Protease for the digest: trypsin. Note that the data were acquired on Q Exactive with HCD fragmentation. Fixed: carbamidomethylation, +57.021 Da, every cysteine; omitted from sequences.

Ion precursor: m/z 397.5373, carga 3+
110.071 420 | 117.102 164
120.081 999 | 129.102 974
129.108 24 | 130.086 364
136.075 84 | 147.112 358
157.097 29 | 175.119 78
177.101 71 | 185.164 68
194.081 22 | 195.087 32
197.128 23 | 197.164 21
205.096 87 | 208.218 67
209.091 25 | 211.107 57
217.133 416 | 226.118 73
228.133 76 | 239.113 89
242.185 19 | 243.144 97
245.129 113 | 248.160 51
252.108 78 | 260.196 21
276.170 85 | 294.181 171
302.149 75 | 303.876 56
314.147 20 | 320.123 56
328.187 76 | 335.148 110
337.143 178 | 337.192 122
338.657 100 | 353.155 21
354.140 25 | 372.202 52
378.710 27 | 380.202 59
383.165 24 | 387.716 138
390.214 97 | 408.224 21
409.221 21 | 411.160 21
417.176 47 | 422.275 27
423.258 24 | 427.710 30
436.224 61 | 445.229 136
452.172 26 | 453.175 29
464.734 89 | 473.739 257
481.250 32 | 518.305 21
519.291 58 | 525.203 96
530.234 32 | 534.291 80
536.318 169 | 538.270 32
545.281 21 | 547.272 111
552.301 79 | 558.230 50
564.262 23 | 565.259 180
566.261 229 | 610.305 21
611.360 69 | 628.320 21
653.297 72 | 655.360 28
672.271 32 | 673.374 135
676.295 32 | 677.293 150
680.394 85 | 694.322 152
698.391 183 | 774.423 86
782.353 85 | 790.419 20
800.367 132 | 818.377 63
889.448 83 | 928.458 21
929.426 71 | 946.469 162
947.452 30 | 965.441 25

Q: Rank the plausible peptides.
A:
1. PFGN(deam)THNKFK (confidence 0.99)

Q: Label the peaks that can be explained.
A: 120.081 is Imm-F | 129.102 is y1-H2O | 110.071 is Imm-H | 217.133 is a2 | 130.086 is y1-NH3 | 147.112 is y1 | 473.739 is y8(2+) | 294.181 is y2 | 536.318 is y4 | 946.469 is y8 | 387.716 is y6(2+) | 445.229 is y7(2+) | 673.374 is y5 | 337.192 is y5(2+) | 245.129 is b2 | 547.272 is y9(2+) | 243.144 is NK internal | 390.214 is NKF internal | 239.113 is TH internal | 464.734 is y8-H2O(2+) | 205.096 is FG internal | 774.423 is y6 | 276.170 is y2-H2O | 889.448 is y7 | 252.108 is HN internal | 302.149 is b3 | 177.101 is FG-CO internal | 436.224 is y7-H2O(2+) | 380.202 is HNK internal | 519.291 is y4-NH3 | 320.123 is FGN(deam) internal | 417.176 is b4 | 538.270 is y9-H2O(2+) | 481.250 is THNK internal | 378.710 is y6-H2O(2+) | 422.275 is y3 | 354.140 is N(deam)TH internal | 353.155 is THN internal | 928.458 is y8-H2O | 411.160 is GN(deam)TH internal | 518.305 is y4-H2O

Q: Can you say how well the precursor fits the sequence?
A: m/z (calc) = 397.5366; error = +1.7 ppm.